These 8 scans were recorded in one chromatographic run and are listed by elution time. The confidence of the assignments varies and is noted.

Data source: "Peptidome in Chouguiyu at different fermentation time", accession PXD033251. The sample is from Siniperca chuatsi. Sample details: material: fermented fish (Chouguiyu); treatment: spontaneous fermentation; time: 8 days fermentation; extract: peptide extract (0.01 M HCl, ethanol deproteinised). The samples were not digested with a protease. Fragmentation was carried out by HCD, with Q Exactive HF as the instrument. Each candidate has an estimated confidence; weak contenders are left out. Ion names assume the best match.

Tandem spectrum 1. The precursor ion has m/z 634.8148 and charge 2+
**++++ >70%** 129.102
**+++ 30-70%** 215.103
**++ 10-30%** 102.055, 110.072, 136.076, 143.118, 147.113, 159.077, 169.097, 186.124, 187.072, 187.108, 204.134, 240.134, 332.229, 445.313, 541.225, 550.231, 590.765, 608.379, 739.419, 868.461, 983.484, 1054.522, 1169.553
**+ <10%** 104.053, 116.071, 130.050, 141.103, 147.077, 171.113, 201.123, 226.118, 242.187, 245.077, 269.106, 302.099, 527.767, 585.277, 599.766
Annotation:
m/z 147.113: y1
m/z 204.134: y2
m/z 332.229: y3
m/z 445.313: y4
m/z 608.379: y5
m/z 739.419: y6
m/z 868.461: y7
m/z 983.484: y8
m/z 1054.522: y9
m/z 527.767: y9^2
m/z 1169.553: y10
m/z 585.277: y10^2
m/z 215.103: b2
m/z 129.102: y1-H2O
m/z 186.124: y2-H2O
m/z 187.108: a2
m/z 159.077: DA-CO internal
m/z 187.072: DA internal
m/z 242.187: LK internal
m/z 245.077: DE internal
m/z 302.099: DAD internal
m/z 102.055: E immonium
m/z 104.053: M immonium
m/z 136.076: Y immonium
Sequences that fit:
1. VDADEMYLKGK (99%)
Calculated mass: 1267.6118 Da; Precursor mass error: +2.5 ppm; Intensity explained: 72%; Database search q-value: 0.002

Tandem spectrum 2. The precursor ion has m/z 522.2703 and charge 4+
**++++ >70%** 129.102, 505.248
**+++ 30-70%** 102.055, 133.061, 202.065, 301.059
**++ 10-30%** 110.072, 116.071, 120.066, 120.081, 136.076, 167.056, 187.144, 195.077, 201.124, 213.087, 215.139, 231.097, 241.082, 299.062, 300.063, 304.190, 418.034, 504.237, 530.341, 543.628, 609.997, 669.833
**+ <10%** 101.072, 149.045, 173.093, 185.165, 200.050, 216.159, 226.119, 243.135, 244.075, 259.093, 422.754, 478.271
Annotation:
m/z 530.341: y4
m/z 422.754: y7^2
m/z 543.628: y14^3
m/z 609.997: y16^3
m/z 259.093: b2
m/z 478.271: y8-H2O^2
m/z 241.082: b2-H2O
m/z 102.055: a1
m/z 231.097: a2
m/z 101.072: Q immonium
Sequences that fit:
1. EEAQERADIAESQVNKLR (60%)

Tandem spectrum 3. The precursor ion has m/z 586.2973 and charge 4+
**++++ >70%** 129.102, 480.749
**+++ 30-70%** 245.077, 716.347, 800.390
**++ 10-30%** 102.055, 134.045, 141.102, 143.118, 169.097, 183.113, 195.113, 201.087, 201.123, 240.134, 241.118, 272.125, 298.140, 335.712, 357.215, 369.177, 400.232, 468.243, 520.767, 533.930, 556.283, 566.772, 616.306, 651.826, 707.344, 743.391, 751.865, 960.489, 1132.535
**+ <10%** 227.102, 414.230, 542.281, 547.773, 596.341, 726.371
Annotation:
m/z 134.045: y1
m/z 960.489: y7
m/z 480.749: y7^2
m/z 1132.535: y9
m/z 566.772: y9^2
m/z 616.306: y10^2
m/z 651.826: y11^2
m/z 716.347: y12^2
m/z 751.865: y13^2
m/z 800.390: y14^2
m/z 533.930: y14^3
m/z 357.215: b3
m/z 743.391: b6
m/z 520.767: b9^2
m/z 556.283: b10^2
m/z 245.077: y2-H2O
m/z 707.344: y12-H2O^2
m/z 240.134: b2-H2O
m/z 241.118: b2-NH3
m/z 596.341: b5-H2O
m/z 726.371: b6-NH3
m/z 547.773: b10-NH3^2
m/z 141.102: PA-CO internal
m/z 169.097: PA internal
m/z 201.087: AE internal
m/z 227.102: EP internal
m/z 272.125: AEA internal
m/z 298.140: EPA internal
m/z 369.177: PAEA internal
m/z 468.243: PAEAV internal
m/z 102.055: E immonium
Sequences that fit:
1. KEVKEEPAEAVGDWRKNIED (90%)
Calculated mass: 2341.1550 Da; Precursor mass error: +2.2 ppm; Intensity explained: 77%; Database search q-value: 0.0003

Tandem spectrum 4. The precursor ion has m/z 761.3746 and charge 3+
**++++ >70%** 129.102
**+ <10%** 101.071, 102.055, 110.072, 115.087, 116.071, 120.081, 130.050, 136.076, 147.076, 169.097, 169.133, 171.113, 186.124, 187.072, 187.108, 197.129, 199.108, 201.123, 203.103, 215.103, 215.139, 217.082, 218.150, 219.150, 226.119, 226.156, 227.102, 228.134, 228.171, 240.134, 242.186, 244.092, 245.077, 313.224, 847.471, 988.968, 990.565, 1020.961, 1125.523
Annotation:
m/z 218.150: y2
m/z 1125.523: y11
m/z 1020.961: y21^2
m/z 242.186: b2
m/z 313.224: b3
m/z 201.123: y2-NH3
m/z 988.968: y21-CH4SO^2
m/z 102.055: E immonium
m/z 120.081: F immonium
Sequences that fit:
1. LKAGDSDGDGKIGADEFAAM[Oxidation]VKA (60%)

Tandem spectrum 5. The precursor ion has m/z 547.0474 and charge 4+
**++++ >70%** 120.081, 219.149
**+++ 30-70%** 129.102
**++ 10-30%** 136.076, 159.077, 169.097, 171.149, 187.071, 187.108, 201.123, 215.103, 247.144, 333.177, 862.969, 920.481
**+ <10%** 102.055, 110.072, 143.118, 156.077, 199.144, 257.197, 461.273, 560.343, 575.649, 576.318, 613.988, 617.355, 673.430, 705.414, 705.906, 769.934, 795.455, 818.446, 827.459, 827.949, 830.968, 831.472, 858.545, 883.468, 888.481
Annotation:
m/z 333.177: y3
m/z 461.273: y4
m/z 560.343: y5
m/z 673.430: y6
m/z 858.545: y8
m/z 705.414: y12^2
m/z 769.934: y13^2
m/z 827.459: y14^2
m/z 862.969: y15^2
m/z 575.649: y15^3
m/z 920.481: y16^2
m/z 613.988: y16^3
m/z 247.144: b2
m/z 187.071: y2-H2O
m/z 795.455: y14-CH4SO^2
m/z 818.446: y14-H2O^2
m/z 830.968: y15-CH4SO^2
m/z 888.481: y16-CH4SO^2
m/z 219.149: a2
m/z 171.149: VV-CO internal
m/z 187.108: VD-CO internal
m/z 199.144: VV internal
m/z 215.103: VD internal
m/z 257.197: KK internal
m/z 102.055: E immonium
m/z 120.081: F immonium
m/z 136.076: Y immonium
m/z 831.472: y15-CH4SO^2 M+1
Sequences that fit:
1. FVVDADEM[Oxidation]YLKGKLVKKEG (99%)
Calculated mass: 2184.1500 Da; Precursor mass error: +4.8 ppm; Intensity explained: 75%; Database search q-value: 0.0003

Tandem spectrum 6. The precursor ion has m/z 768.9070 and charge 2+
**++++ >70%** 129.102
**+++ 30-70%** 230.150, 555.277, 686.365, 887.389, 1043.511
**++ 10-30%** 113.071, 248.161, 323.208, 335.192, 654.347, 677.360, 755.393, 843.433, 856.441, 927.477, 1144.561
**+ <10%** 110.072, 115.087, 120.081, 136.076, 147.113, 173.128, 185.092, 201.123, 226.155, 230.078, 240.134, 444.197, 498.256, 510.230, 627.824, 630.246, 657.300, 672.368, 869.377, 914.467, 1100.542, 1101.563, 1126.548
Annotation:
m/z 843.433: b9
m/z 914.467: b10
m/z 1043.511: b11
m/z 1144.561: b12
m/z 686.365: b14^2
m/z 1126.548: b12-H2O
m/z 627.824: b13-H2O^2
m/z 120.081: F immonium
Sequences that fit:
1. SAGARALTDAETKVF (90%)
Calculated mass: 1535.7944 Da; Precursor mass error: +3.3 ppm; Intensity explained: 22%; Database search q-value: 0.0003

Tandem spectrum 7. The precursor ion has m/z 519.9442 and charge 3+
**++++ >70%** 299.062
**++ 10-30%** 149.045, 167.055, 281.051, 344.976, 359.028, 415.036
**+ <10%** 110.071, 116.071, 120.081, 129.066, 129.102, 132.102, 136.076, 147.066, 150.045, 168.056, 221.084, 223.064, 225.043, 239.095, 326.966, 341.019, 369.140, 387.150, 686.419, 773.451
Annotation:
m/z 132.102: y1
m/z 686.419: y6
m/z 773.451: y7
m/z 387.150: b3
m/z 369.140: b3-H2O
Sequences that fit:
1. EQELVDASERVGLL (90%)
Calculated mass: 1556.8046 Da; Precursor mass error: +4.0 ppm; Intensity explained: 3%; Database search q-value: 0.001

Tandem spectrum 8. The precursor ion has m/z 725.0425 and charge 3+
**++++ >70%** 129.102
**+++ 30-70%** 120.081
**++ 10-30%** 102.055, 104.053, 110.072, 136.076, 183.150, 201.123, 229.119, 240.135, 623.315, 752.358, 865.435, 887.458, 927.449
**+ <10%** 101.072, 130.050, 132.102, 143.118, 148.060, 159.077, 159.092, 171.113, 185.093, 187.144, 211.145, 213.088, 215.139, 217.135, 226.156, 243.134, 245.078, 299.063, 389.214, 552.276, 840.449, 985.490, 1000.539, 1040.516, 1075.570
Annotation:
m/z 389.214: y4
m/z 552.276: y5
m/z 623.315: y6
m/z 752.358: y7
m/z 865.435: y8
m/z 1075.570: y10
m/z 129.102: y1-H2O
m/z 201.123: y2-NH3
m/z 240.135: b3-H2O
m/z 101.072: Q immonium
m/z 102.055: E immonium
m/z 136.076: Y immonium
Sequences that fit:
1. GSLEDQIVAANPLLEAYGNAK (90%)
Calculated mass: 2172.1063 Da; Precursor mass error: -0.3 ppm; Intensity explained: 46%; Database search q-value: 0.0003